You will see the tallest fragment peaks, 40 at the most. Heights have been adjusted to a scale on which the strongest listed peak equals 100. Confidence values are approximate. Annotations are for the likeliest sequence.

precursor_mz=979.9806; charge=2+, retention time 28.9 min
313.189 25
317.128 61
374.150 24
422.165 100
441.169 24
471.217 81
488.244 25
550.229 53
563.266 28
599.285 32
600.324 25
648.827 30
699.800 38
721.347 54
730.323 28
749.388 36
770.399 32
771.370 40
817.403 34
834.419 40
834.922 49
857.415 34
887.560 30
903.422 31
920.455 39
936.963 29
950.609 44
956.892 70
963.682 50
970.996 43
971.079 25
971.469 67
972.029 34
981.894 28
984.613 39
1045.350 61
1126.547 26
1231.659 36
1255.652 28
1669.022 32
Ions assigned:
mz,ion
422.165,y4
550.229,y5 +Q
1231.659,y12
471.217,b4
599.285,b5 +Q
1126.547,b10
648.827,b12++ +IG
834.922,b15++ +LQM
970.996,parent-H2O++
971.469,parent-NH3++
317.128,internal QMG
Top hit: DNQLQEGKNVIGLQMGTN - fairly high
Mass error: -3.1 ppm
Intensity explained: 36%
Neutral mass: 1957.947 Da
Order not shown by the fragments: D1-L4, G7-V10, I11-G12, G16-N18

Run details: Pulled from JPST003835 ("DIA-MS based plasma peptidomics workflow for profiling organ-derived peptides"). Material from Mus musculus was analysed. The sample: material: kidney; extract: endogenous peptide extract. Digestion: none; peptides measured without protease treatment. Data acquired on timsTOF HT.